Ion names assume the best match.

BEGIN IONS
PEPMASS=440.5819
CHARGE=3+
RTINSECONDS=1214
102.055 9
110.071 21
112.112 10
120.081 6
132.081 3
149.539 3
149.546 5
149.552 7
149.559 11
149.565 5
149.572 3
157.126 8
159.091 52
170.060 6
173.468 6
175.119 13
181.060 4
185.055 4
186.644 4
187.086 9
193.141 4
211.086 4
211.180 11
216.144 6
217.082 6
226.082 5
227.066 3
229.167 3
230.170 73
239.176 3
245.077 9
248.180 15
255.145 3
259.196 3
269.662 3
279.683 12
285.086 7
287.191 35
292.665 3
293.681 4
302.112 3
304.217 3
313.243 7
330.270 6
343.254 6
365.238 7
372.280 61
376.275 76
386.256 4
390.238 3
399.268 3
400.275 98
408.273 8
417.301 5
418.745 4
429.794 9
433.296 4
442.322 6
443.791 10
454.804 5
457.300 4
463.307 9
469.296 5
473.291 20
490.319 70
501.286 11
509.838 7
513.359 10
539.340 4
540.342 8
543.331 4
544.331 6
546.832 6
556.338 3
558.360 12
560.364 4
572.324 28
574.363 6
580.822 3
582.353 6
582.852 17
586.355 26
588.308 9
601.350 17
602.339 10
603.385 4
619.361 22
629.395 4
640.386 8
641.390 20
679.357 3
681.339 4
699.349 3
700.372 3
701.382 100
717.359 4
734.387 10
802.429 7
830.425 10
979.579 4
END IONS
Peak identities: {"376.275": "y1", "490.319": "y2", "619.361": "y3", "734.387": "y4", "287.191": "b1", "400.275": "b2", "586.355": "b3", "701.382": "b4", "830.425": "b5", "473.291": "y2-NH3", "601.350": "y3-H2O", "602.339": "y3-NH3", "717.359": "y4-NH3", "259.196": "a1", "372.280": "a2", "558.360": "a3", "802.429": "a5", "217.082": "int DE-CO", "227.066": "int DE-H2O", "245.077": "int DE", "302.112": "int WD", "102.055": "imm E", "159.091": "imm W", "230.170": "whole tag"}
Leading candidate: [TMT6plex]-GIWDENK[TMT6plex]
Confidence: 99%
Modified residues: a TMT 6/10/11-plex tag on the N-terminus and a TMT 6/10/11-plex tag on K7
Elemental formula: C54[13C]8H96N12[15N]2O17
Intensity explained: 59%
Bonds covered: 6 of 6
Protein match: 2-oxoisovalerate dehydrogenase subunit alpha (CTHT_0043530, G0S8V2)
Precursor neutral mass: 1318.724 Da

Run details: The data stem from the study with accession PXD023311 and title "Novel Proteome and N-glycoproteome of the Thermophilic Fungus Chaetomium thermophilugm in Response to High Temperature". The sample comes from Thermochaetoides thermophila. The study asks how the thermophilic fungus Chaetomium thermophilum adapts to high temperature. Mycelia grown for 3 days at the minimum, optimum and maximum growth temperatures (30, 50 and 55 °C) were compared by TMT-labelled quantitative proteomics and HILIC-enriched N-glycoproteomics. Sample conditions: strain: CGMCC 3.17990; material: mycelium; medium: CCM medium; time: 3 days growth; temperature: 30, 50 and 55 °C mixed in one TMT set; fraction: 15. The peptides result from digestion with trypsin. The mass spectrometer used was Q Exactive Plus, with HCD as the fragmentation method.